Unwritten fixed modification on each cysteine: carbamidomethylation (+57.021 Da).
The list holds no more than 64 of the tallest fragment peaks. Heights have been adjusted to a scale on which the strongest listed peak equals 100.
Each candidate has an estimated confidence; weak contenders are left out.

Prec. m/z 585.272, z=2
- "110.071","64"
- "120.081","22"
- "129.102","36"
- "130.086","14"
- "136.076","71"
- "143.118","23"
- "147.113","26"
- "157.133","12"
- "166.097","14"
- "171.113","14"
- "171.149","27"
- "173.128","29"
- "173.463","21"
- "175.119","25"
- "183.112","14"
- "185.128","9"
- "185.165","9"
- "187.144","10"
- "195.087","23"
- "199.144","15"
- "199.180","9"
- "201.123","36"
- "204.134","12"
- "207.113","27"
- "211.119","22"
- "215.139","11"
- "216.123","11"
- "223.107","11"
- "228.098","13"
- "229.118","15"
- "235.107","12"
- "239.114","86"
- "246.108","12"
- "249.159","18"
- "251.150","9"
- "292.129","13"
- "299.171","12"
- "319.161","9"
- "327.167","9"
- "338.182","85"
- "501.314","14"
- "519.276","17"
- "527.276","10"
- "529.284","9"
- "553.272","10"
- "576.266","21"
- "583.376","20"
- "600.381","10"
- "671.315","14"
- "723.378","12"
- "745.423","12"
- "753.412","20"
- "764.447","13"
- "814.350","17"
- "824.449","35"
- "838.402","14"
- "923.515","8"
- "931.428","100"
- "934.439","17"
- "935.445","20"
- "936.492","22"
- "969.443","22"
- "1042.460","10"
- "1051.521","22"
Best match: not identified
Observed mass: 1168.529 Da

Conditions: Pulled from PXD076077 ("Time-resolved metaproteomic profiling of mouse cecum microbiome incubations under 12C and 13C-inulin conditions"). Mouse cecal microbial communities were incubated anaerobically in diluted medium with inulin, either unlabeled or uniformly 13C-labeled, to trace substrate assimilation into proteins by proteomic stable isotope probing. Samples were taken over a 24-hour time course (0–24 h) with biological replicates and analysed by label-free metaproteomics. The proteins underwent trypsin digestion. Which instrument and fragmentation? Orbitrap Fusion and HCD.